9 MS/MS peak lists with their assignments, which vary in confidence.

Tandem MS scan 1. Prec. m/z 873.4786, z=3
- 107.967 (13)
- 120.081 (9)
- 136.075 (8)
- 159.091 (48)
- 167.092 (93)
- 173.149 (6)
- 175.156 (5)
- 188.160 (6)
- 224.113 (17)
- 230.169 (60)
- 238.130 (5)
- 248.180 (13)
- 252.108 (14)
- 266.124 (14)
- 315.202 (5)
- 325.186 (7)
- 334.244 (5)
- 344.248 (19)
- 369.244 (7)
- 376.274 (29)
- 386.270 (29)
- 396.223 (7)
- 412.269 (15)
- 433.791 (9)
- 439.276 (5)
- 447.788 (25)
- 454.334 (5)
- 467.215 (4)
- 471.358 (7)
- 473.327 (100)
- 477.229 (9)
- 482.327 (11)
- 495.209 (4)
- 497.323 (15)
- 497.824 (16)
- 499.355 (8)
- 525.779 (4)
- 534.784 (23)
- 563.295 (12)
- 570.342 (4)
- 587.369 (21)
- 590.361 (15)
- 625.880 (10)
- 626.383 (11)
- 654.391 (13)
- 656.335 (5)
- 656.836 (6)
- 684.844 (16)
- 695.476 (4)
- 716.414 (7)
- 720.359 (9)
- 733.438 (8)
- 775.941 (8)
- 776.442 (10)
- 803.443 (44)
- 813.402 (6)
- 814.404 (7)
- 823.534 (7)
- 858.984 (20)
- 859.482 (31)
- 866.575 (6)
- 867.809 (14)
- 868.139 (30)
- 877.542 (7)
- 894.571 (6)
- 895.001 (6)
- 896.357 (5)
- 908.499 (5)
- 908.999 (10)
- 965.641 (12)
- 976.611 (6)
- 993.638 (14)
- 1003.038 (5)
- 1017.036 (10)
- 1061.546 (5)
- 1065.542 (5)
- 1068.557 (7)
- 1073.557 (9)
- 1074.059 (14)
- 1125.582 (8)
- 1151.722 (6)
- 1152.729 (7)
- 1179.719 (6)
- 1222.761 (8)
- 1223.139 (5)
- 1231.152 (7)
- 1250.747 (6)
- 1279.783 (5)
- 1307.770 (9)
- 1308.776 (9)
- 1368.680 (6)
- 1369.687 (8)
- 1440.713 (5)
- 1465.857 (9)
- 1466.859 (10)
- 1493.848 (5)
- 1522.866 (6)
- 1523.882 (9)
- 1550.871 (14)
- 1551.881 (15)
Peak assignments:
- imm W, 159.091
- GH[Carbamidomethyl]-CO internal, 224.113
- cleaved tag, 230.169
- H[Carbamidomethyl]A-CO internal, 238.130
- GH[Carbamidomethyl] internal, 252.108
- H[Carbamidomethyl]A internal, 266.124
- PVQ internal, 325.186
- y1, 376.274
- b1, 386.270
- PVQA internal, 396.223
- b5++, 412.269
- b6-NH3++, 439.276
- b6++, 447.788
- a2, 471.358
- y2, 473.327
- b2-NH3, 482.327
- GWGH[Carbamidomethyl] internal, 495.209
- b7++, 497.323
- b7++ isotope, 497.824
- b2, 499.355
- y7-H2O++, 525.779
- y7++, 534.784
- y8++, 563.295
- y3-NH3, 570.342
- y3, 587.369
- b8++, 590.361
- b9++, 625.880
- b9++ isotope, 626.383
- b10++, 654.391
- y9++, 656.335
- y9++ isotope, 656.836
- y10++, 684.844
- b4, 695.476
- y4, 716.414
- y11++, 720.359
- b12++, 775.941
- b12++ isotope, 776.442
- y5, 803.443
- y12++, 813.402
- b5, 823.534
- a6, 866.575
- precursor-NH3+++, 867.809
- precursor-NH3+++ isotope, 868.139
- b6-NH3, 877.542
- b6, 894.571
- b14++, 908.499
- b14++ isotope, 908.999
- a7, 965.641
- b7-NH3, 976.611
- b7, 993.638
- y7, 1068.557
- b17++, 1073.557
- b17++ isotope, 1074.059
- y8, 1125.582
- a8, 1151.722
- a8 isotope, 1152.729
- b8, 1179.719
- a9, 1222.761
- b9, 1250.747
- a10, 1279.783
- b10, 1307.770
- b10 isotope, 1308.776
- y10, 1368.680
- y10 isotope, 1369.687
- a11, 1465.857
- a11 isotope, 1466.859
- b11, 1493.848
- b12, 1550.871
- b12 isotope, 1551.881
First choice: [TMT6plex]-RIPVQAVWAGWGH[Carbamidomethyl]ASENPK[TMT6plex] (0.75)

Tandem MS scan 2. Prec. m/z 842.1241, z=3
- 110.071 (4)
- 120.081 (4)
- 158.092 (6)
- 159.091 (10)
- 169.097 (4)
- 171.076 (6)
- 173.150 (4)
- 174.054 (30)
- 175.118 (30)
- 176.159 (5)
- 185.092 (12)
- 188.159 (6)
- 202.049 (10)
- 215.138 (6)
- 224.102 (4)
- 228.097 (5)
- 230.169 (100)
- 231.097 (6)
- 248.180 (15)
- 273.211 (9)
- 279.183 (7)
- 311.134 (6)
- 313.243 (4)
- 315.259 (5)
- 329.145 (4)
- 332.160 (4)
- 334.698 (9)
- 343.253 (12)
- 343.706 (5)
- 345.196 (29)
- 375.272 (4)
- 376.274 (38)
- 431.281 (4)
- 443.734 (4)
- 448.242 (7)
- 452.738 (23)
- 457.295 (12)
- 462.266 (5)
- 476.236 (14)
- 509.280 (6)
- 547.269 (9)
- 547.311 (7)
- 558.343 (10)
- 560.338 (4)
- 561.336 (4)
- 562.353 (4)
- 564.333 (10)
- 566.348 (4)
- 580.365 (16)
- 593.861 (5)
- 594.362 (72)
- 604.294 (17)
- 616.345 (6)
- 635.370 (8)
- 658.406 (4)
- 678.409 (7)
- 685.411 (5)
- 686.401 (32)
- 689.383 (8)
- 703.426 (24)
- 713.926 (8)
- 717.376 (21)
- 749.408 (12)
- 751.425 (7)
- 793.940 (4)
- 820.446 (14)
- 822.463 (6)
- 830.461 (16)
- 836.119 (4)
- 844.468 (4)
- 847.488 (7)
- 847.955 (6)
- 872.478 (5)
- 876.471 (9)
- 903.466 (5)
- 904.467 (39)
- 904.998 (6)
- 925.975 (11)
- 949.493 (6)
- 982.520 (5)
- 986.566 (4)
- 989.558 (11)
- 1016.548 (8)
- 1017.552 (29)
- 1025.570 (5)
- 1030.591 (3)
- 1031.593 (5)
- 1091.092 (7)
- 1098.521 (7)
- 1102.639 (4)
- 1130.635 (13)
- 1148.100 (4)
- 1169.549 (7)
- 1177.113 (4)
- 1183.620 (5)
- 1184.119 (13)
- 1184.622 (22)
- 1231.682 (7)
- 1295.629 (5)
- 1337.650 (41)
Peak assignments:
- y1-NH3, 158.092
- y1, 175.118
- cleaved tag, 230.169
- b1, 345.196
- a2, 448.242
- y4, 462.266
- b2, 476.236
- b3, 547.269
- y5, 561.336
- b7++, 594.362
- b4, 604.294
- b9++, 678.409
- a5, 689.383
- b10++, 713.926
- b5, 717.376
- b11++, 793.940
- b6, 830.461
- precursor-H2O+++, 836.119
- b12++, 844.468
- y13++, 847.955
- b13++, 925.975
- b14++, 982.520
- y16++, 989.558
- y17-NH3++, 1016.548
- y9, 1098.521
- y12, 1337.650
First choice: [TMT6plex]-DMAGLLK[TMT6plex]PAAC[Carbamidomethyl]TM[Dioxidation]LVSSLR (0.90)
Modifications: a TMT 6/10/11-plex tag on the N-terminus, a TMT 6/10/11-plex tag on K7, carbamidomethylation on C11 and dioxidation on M13; Formula: C102[13C]8H192N26[15N]2O32S3; Calculated mass: 2523.3629 Da; Stretches of unproven order: P8-A9, S16-L18

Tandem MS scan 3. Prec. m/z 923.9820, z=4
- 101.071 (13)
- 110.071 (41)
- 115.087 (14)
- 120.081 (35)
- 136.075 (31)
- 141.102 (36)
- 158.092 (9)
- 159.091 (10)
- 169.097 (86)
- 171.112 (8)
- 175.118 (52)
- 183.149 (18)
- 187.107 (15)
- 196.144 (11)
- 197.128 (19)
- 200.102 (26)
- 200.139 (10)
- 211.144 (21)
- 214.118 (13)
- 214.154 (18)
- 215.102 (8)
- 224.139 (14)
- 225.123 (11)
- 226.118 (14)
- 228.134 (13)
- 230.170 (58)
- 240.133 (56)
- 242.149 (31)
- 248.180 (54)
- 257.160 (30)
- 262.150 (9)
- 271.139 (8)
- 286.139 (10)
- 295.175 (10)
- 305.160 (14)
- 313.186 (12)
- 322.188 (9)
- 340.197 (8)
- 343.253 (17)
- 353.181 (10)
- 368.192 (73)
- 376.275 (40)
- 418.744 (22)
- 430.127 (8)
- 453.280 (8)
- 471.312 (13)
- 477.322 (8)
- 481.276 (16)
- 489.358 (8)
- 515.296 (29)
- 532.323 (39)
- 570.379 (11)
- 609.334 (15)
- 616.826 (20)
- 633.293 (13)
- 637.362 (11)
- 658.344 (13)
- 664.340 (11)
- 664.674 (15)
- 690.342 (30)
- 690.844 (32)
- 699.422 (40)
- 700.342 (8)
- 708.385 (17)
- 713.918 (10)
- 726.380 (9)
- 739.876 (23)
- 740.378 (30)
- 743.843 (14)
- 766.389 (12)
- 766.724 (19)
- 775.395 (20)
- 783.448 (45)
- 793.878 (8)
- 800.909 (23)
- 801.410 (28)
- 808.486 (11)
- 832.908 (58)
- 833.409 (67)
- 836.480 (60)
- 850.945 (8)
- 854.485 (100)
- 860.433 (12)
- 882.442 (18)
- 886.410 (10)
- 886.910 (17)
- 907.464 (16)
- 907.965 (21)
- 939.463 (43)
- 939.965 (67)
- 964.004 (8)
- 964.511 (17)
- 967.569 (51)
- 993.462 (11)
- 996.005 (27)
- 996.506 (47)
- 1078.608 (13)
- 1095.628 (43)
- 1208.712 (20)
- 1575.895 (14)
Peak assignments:
- imm Q, 101.071
- imm H, 110.071
- imm F, 120.081
- y1-NH3, 158.092
- y1, 175.118
- cleaved tag, 230.170
- y2-NH3, 305.160
- y2, 322.188
- b1, 343.253
- b5++, 418.744
- b2, 471.312
- y4-NH3, 515.296
- y4, 532.323
- b3, 570.379
- b4, 699.422
- a5, 808.486
- b5, 836.480
First choice: [TMT6plex]-LQVEHPC[Carbamidomethyl]TEMVADVN[Deamidated]LPAAQLQIAMGIPLFR picked at isotope +1 (0.55) / [TMT6plex]-LQVEHPC[Carbamidomethyl]TEMVADVNLPAAQ[Deamidated]LQIAMGIPLFR picked at isotope +1 (0.10) / [TMT6plex]-LQVEHPC[Carbamidomethyl]TEMVADVNLPAAQLQ[Deamidated]IAMGIPLFR picked at isotope +1 (0.10) / [TMT6plex]-LQVEHPC[Carbamidomethyl]TEMVADVNLPAAQLQIAMGIPLFR picked at isotope +2 (0.10)
Source protein: Acetyl-CoA carboxylase 1 (Acaca, Q5SWU9); Protein's organism: Mus musculus

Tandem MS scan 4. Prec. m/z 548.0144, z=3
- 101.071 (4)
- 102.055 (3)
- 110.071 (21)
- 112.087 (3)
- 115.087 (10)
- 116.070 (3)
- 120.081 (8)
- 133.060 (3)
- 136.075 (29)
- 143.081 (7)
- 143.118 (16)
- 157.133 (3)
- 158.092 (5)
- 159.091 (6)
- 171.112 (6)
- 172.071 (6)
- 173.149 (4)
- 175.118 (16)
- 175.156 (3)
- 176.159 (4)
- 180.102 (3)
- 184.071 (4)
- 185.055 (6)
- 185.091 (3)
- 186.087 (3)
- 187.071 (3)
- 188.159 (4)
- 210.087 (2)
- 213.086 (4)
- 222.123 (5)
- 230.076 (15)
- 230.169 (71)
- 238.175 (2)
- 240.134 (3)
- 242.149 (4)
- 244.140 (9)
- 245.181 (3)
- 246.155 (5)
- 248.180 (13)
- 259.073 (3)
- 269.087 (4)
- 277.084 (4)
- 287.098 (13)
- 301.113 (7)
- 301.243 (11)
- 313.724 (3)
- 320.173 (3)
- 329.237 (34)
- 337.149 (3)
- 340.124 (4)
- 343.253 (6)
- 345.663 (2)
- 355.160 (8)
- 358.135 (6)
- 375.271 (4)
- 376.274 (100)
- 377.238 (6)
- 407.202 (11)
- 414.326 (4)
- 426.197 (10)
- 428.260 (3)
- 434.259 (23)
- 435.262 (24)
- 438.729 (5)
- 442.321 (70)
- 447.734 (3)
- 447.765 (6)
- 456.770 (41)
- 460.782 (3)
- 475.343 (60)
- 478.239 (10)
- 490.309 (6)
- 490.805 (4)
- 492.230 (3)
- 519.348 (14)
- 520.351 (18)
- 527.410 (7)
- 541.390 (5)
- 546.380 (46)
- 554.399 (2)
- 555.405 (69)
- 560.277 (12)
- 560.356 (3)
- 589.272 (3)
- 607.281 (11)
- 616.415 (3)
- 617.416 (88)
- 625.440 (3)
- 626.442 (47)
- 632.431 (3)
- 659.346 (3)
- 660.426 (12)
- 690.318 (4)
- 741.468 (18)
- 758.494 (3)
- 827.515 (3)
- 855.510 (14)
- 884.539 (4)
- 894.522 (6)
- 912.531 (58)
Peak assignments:
- AA-CO internal, 115.087
- AA internal, 143.081
- GI-CO internal, 143.118
- GI internal, 171.112
- NG internal, 172.071
- AN[Deamidated] internal, 187.071
- N[Deamidated]N internal, 230.076
- cleaved tag, 230.169
- y2++, 238.175
- GIA internal, 242.149
- N[Deamidated]NG internal, 287.098
- AN[Deamidated]N internal, 301.113
- a1, 301.243
- b1, 329.237
- AN[Deamidated]NG internal, 358.135
- y1, 376.274
- a2, 414.326
- b2, 442.321
- y2, 475.343
- a3, 527.410
- y3, 546.380
- b3, 555.405
- y4, 617.416
- b4, 626.442
- b5, 741.468
- a6, 827.515
- b6, 855.510
- y7-NH3, 884.539
- b7-H2O, 894.522
- b7, 912.531
First choice: [TMT6plex]-VLIAN[Deamidated]NGIAAVK[TMT6plex] (0.90) / [TMT6plex]-VLIANN[Deamidated]GIAAVK[TMT6plex] (0.05)
Modifications: a TMT 6/10/11-plex tag on the N-terminus, deamidation on N5 and a TMT 6/10/11-plex tag on K12; Formula: C69[13C]8H134N16[15N]2O20; Calculated mass: 1641.0231 Da; Stretches of unproven order: none

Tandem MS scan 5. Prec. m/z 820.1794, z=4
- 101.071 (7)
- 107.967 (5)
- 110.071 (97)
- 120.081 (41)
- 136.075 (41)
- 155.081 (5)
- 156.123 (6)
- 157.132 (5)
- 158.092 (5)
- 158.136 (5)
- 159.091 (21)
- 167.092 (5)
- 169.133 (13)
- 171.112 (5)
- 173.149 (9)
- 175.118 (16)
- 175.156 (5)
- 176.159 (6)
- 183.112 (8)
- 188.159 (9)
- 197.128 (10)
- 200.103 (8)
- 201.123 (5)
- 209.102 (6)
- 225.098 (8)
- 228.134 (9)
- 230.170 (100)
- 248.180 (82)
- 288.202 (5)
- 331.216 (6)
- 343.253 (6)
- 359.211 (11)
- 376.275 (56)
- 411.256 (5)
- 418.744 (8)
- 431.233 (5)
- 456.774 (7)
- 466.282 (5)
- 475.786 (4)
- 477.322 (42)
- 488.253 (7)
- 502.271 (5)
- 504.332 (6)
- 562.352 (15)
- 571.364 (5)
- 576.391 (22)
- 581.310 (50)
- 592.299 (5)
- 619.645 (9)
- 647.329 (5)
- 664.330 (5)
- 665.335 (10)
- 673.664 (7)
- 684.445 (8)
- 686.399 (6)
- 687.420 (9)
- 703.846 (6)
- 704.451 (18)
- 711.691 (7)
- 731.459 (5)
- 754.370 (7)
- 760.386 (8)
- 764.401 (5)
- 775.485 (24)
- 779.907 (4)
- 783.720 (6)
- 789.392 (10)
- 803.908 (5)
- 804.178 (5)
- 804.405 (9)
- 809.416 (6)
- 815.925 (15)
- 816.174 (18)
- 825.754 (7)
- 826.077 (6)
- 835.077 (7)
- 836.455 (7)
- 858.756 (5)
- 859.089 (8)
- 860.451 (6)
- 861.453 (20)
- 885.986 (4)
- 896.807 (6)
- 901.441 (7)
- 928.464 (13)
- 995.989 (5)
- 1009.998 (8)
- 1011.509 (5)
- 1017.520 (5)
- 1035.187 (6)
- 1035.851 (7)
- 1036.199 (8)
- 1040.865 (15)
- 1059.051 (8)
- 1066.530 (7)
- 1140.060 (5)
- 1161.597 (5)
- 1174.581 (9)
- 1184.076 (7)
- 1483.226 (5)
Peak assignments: no assignments
First choice: not identified

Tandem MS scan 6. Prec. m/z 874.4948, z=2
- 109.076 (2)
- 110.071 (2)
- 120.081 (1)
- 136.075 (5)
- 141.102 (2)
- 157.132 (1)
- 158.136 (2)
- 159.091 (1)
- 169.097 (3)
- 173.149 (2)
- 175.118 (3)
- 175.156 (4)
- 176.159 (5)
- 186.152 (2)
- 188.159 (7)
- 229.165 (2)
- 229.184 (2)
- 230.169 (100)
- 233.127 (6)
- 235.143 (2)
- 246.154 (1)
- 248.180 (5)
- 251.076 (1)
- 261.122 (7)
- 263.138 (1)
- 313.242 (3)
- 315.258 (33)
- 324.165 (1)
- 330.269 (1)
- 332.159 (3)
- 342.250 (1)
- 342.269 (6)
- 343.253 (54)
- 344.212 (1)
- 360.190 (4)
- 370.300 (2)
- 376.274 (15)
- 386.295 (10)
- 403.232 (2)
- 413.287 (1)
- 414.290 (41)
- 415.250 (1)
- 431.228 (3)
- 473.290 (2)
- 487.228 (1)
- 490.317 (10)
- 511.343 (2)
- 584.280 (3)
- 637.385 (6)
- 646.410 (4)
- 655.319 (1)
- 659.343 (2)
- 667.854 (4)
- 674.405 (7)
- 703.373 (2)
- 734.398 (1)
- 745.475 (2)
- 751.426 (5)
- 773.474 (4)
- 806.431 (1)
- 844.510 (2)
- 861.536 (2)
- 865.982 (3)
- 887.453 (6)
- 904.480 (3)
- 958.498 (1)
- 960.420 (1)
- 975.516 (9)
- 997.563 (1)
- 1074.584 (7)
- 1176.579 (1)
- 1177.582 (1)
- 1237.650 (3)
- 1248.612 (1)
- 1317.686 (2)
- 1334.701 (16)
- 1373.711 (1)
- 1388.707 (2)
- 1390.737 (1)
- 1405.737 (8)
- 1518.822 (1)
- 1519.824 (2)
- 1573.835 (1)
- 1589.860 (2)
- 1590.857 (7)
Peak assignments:
- imm H, 110.071
- imm F, 120.081
- imm Y, 136.075
- AP-CO internal, 141.102
- AP internal, 169.097
- cleaved tag, 230.169
- PY-CO internal, 233.127
- YV-CO internal, 235.143
- PY internal, 261.122
- YV internal, 263.138
- a1, 315.258
- VAH[Oxidation] internal, 324.165
- APY internal, 332.159
- b1, 343.253
- PYV internal, 360.190
- y1, 376.274
- a2, 386.295
- b2, 414.290
- APYV internal, 431.228
- y2-NH3, 473.290
- YVAH[Oxidation] internal, 487.228
- y2, 490.317
- b3, 511.343
- PYVAH[Oxidation] internal, 584.280
- y3, 637.385
- a4, 646.410
- y9-NH3++, 659.343
- y9++, 667.854
- b4, 674.405
- y10++, 703.373
- y4-NH3, 734.398
- a5, 745.475
- y4, 751.426
- b5, 773.474
- b6, 844.510
- precursor-NH3++, 865.982
- y5-NH3, 887.453
- y5, 904.480
- y6-NH3, 958.498
- y6, 975.516
- b7, 997.563
- y7, 1074.584
- y8, 1237.650
- y9-NH3, 1317.686
- y9, 1334.701
- y10-NH3, 1388.707
- y10, 1405.737
First choice: [TMT6plex]-IAPYVAH[Oxidation]NFNK[TMT6plex] (0.90)
Modifications: a TMT 6/10/11-plex tag on the N-terminus, oxidation on H7 and a TMT 6/10/11-plex tag on K11; Formula: C76[13C]8H128N18[15N]2O20; Calculated mass: 1746.9823 Da; Stretches of unproven order: none

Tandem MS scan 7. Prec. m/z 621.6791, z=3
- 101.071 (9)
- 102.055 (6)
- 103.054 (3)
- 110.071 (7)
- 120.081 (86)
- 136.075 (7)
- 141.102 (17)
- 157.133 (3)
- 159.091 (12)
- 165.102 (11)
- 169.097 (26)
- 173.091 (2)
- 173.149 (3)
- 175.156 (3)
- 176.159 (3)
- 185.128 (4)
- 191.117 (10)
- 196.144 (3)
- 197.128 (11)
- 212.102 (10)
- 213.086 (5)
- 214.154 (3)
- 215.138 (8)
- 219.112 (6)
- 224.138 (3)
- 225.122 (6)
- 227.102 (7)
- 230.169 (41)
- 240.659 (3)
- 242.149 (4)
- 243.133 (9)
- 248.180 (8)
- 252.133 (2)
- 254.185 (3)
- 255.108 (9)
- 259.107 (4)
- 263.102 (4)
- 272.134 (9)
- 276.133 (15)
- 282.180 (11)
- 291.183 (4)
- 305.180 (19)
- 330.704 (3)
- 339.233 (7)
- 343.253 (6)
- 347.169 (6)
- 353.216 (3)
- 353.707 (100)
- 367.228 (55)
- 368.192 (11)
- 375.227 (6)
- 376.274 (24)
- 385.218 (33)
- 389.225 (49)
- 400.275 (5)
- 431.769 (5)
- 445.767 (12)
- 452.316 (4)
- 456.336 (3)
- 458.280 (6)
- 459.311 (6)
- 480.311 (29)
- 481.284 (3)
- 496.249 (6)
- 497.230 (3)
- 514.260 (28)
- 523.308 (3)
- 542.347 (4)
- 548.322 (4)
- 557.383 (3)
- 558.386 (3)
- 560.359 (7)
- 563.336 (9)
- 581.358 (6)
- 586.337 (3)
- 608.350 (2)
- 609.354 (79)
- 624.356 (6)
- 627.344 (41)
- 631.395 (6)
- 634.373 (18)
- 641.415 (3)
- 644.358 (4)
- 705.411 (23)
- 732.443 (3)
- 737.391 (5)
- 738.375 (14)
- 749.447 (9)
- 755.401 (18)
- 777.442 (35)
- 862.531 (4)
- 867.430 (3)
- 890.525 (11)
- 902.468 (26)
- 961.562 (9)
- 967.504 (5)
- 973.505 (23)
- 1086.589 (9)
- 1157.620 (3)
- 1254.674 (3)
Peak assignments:
- imm Q, 101.071
- imm E, 102.055
- imm H, 110.071
- imm F, 120.081
- PA-CO internal, 141.102
- AL-CO internal, 157.133
- PA internal, 169.097
- AL internal, 185.128
- AF-CO internal, 191.117
- QL-CO internal, 214.154
- LE-CO internal, 215.138
- AF internal, 219.112
- LE-H2O internal, 225.122
- EP internal, 227.102
- cleaved tag, 230.169
- b2++, 240.659
- QL internal, 242.149
- LE internal, 243.133
- y2-NH3, 255.108
- y2, 272.134
- FQ internal, 276.133
- PAL internal, 282.180
- b3++, 305.180
- a1, 339.233
- AFQ internal, 347.169
- PALA internal, 353.216
- b4++, 353.707
- b1, 367.228
- y3-NH3, 368.192
- y3, 385.218
- b5++, 389.225
- b6++, 445.767
- a2, 452.316
- b2, 480.311
- b7++, 481.284
- y4-H2O, 496.249
- y4-NH3, 497.230
- y4, 514.260
- a3, 581.358
- b3, 609.354
- y5, 627.344
- y6-H2O, 737.391
- y6-NH3, 738.375
- a5, 749.447
- y6, 755.401
- b5, 777.442
- a6, 862.531
- b6, 890.525
- y7, 902.468
- b7, 961.562
- y8, 973.505
- y9, 1086.589
- y10, 1157.620
- y11, 1254.674
First choice: [TMT6plex]-HLEPALAFQLELN[Ammonia-loss]R (0.70)

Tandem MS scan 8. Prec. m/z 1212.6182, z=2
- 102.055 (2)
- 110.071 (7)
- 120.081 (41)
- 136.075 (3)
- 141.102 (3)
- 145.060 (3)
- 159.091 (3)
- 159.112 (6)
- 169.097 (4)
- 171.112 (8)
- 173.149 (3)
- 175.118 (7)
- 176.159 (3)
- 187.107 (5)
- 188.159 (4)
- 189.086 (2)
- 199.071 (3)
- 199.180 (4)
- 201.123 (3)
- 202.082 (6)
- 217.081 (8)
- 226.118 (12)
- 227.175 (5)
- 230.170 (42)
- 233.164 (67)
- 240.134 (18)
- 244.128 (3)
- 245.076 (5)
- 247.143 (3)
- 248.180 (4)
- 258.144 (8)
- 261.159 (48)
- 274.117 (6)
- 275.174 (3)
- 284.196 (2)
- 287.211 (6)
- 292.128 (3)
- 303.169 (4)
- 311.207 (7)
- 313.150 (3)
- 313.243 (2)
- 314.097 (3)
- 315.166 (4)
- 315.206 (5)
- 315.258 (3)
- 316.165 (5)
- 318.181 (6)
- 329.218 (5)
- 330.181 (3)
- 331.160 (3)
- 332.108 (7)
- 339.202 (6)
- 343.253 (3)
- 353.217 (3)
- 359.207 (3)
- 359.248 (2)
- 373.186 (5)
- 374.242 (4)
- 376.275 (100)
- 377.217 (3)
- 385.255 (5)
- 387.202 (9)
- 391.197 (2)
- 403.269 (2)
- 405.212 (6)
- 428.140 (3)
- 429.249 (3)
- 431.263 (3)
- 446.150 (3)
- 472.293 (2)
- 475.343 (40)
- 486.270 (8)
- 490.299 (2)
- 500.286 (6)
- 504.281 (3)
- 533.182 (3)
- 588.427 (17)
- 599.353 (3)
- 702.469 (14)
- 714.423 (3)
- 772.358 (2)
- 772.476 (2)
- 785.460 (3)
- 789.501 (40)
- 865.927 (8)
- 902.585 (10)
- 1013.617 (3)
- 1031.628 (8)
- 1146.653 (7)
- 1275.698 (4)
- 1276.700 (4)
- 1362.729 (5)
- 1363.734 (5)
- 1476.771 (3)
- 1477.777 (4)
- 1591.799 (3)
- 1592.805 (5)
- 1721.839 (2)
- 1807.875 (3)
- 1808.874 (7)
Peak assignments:
- imm E, 102.055
- imm F, 120.081
- GS internal, 145.060
- SV-CO internal, 159.112
- SV-H2O internal, 169.097
- IG internal, 171.112
- SV internal, 187.107
- SE-CO internal, 189.086
- SE-H2O internal, 199.071
- II-CO internal, 199.180
- IS internal, 201.123
- NS internal, 202.082
- SE internal, 217.081
- GSV-H2O internal, 226.118
- II internal, 227.175
- cleaved tag, 230.170
- a2, 233.164
- IGS-H2O internal, 240.134
- GSV internal, 244.128
- ED internal, 245.076
- IGS internal, 258.144
- b2, 261.159
- IIG internal, 284.196
- SED-H2O internal, 314.097
- ISN internal, 315.166
- GSVS internal, 331.160
- SED internal, 332.108
- y1-NH3, 359.248
- b3, 374.242
- y1, 376.275
- a4, 403.269
- b4, 431.263
- SEDN internal, 446.150
- y2, 475.343
- b5-H2O, 500.286
- y3, 588.427
- b6-H2O, 599.353
- y4, 702.469
- y5-NH3, 772.476
- y5, 789.501
- y6, 902.585
- y7-H2O, 1013.617
- y7, 1031.628
- y8, 1146.653
- y9, 1275.698
- y9 isotope, 1276.700
- y10, 1362.729
- y10 isotope, 1363.734
- y11, 1476.771
- y11 isotope, 1477.777
- y12, 1591.799
- y14, 1807.875
First choice: FIIGSVSEDNSEDEISNLVK[TMT6plex] (0.99)
Modifications: a TMT 6/10/11-plex tag on K20; Formula: C102[13C]4H171N24[15N]O39; Calculated mass: 2423.2271 Da; Source protein: Acetyl-CoA carboxylase 1 (Acaca, Q5SWU9); Protein's organism: Mus musculus; Stretches of unproven order: F1-I2, S5-V6, S7-E8

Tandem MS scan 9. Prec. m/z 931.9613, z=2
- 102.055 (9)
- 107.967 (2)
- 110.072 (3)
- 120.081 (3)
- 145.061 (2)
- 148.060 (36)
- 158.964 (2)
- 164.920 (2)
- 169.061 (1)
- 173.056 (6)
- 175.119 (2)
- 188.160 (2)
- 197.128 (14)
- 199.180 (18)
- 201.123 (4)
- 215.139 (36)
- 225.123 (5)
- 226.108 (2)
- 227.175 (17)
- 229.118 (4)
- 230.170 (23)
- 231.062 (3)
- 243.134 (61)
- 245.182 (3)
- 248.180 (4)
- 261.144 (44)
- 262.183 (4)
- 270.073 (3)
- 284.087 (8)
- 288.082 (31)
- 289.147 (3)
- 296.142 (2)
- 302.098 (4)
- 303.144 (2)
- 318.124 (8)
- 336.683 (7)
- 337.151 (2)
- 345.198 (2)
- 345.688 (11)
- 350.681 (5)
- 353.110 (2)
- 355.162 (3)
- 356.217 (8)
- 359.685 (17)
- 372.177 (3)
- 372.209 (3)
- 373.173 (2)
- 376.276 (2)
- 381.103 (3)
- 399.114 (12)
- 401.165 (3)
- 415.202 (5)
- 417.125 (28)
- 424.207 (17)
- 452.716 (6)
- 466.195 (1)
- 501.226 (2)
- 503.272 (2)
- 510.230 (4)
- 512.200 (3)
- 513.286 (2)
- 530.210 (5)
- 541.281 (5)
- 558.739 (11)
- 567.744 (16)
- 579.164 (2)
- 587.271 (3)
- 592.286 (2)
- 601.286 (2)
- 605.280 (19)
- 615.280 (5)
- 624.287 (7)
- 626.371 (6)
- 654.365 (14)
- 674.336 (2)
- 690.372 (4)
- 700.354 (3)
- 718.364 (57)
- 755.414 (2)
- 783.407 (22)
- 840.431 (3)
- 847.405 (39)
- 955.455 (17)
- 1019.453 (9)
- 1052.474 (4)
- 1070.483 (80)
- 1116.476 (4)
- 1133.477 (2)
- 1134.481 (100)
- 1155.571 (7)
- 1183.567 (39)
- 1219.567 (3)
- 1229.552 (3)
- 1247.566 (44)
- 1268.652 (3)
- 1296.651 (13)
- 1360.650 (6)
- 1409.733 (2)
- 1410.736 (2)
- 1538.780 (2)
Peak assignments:
- imm E, 102.055
- y1, 148.060
- cleaved tag, 230.170
- y2-H2O, 243.134
- y2, 261.144
- EGD-H2O internal, 284.087
- GDD internal, 288.082
- EGD internal, 302.098
- b1, 345.198
- ILE internal, 356.217
- y3-H2O, 372.177
- GDDL internal, 401.165
- EGDD internal, 417.125
- y4, 503.272
- b3-H2O, 587.271
- b3, 605.280
- a4, 690.372
- b4-H2O, 700.354
- b4, 718.364
- b5, 847.405
- b7, 1019.453
- b8-H2O, 1116.476
- b8, 1134.481
- a9, 1219.567
- b9-H2O, 1229.552
- b9, 1247.566
- b10, 1360.650
First choice: [TMT6plex]-DMT[Formyl]LEGDDLILEIE (0.85)
Modifications: a TMT 6/10/11-plex tag on the N-terminus and formylation on T3; Formula: C77[13C]4H132N15[15N]O31S; Calculated mass: 1861.9070 Da; Stretches of unproven order: M2-T3, G6-D7, L11-E12

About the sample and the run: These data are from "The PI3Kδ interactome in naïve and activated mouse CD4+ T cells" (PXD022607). Sample: Mus musculus. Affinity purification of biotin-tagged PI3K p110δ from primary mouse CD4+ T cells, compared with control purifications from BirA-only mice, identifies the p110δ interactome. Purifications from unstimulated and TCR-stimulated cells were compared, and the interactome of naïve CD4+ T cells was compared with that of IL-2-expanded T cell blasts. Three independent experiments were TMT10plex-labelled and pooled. The sample: material: CD4+ T cell blasts; extract: streptavidin affinity purification; mixed: p110δ-AviTag vs control pull-down, unstimulated vs TCR-stimulated. Digestion protease: trypsin. MS instrument: Q Exactive Plus | fragmentation: HCD.